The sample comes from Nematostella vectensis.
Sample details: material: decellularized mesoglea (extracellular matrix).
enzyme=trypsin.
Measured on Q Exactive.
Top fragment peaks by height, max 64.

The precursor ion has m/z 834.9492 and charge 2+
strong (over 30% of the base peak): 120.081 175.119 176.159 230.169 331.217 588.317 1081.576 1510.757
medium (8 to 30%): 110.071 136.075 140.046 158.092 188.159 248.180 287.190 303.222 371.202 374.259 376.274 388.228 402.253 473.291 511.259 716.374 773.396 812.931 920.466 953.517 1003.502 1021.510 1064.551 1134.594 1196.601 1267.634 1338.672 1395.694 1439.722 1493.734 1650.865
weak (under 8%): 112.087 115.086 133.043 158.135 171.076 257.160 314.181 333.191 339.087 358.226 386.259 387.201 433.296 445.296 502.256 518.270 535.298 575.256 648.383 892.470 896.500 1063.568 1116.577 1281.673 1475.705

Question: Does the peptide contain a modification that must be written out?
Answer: Yes, it has a TMT 6/10/11-plex tag on the N-terminus.

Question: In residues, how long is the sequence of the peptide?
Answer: It has 14 residues.

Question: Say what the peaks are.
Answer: {"y1": 175.12, "y4": 388.23, "y5": 535.30, "y6": 648.38, "y8": 896.50, "y9": 953.52, "y10": 1081.58, "y11": 1196.60, "y12": 1267.63, "b1": 331.22, "b2": 402.25, "b3": 473.29, "b4": 588.32, "b5": 716.37, "b6": 773.40, "b7": 920.47, "b8": 1021.51, "b9": 1134.59, "b10": 1281.67, "b12": 1395.69, "y1-NH3": 158.09, "y2-NH3": 257.16, "y3-NH3": 314.18, "y4-NH3": 371.20, "y5-NH3": 518.27, "y10-H2O": 1063.57, "y10-NH3": 1064.55, "b8-H2O": 1003.50, "b9-H2O": 1116.58, "a1": 303.22, "a2": 374.26, "a3": 445.30, "a7": 892.47, "imm R-NH3": 112.09, "imm F": 120.08, "whole tag": 230.17}

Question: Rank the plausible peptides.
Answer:
- [TMT6plex]-TAADQGFTLFGGVR [secure]

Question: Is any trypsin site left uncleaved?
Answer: No, none.

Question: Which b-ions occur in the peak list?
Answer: b1, b2, b3, b4, b5, b6, b7, b8, b9, b10 and b12.